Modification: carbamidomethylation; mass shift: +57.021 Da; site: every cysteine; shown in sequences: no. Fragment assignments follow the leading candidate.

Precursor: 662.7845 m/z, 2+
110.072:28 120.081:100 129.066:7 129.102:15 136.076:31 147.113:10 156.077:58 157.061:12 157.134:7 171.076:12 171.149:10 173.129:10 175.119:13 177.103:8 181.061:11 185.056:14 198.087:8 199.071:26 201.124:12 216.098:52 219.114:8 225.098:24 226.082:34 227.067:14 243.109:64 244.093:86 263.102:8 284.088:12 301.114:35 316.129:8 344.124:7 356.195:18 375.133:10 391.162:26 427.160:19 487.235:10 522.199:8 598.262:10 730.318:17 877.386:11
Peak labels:
110.072 immonium H
120.081 immonium F
156.077 y1
173.129 internal-IS-CO
201.124 internal-IS
216.098 a2
225.098 y2-H2O
226.082 b2-H2O
227.067 b2-NH3
243.109 y2
244.093 b2
263.102 internal-FD
284.088 b3-NH3
301.114 b3
356.195 y3
375.133 internal-DQM
391.162 internal-FDQ
487.235 y4
522.199 internal-FDQM
598.262 y5-NH3
730.318 y6
877.386 y7
Putative peptide: NEGFFDQMISH (very high, 99%)
Modified residues: none; Chemical formula: C58H81N15O19S; Theoretical neutral mass: 1323.5554 Da; Intensity explained: 74%; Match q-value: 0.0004; Protein match: Pentatricopeptide repeat-containing protein 2, mitochondrial-like (LOC118265653, A0A2H1VPG8); Residues: 145-155; Species: Spodoptera frugiperda; Termini: one end was not made by the enzyme; Order taken from the database: N1-E2, D6-Q7

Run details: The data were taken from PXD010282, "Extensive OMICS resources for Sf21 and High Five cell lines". Organisms in this study: Spodoptera frugiperda and Trichoplusia ni. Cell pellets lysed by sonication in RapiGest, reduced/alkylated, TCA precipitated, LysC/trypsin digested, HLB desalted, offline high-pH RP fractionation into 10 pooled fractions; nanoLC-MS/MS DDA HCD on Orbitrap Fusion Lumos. Sample conditions: strain: Sf21; material: cells; extract: tryptic peptides, high pH reversed-phase prefractionated; method: MaxQuant Andromeda peak list, HCD FTMS. The digesting enzyme was trypsin. Where isotope peaks gave a fragment's charge, it was converted to its singly charged m/z.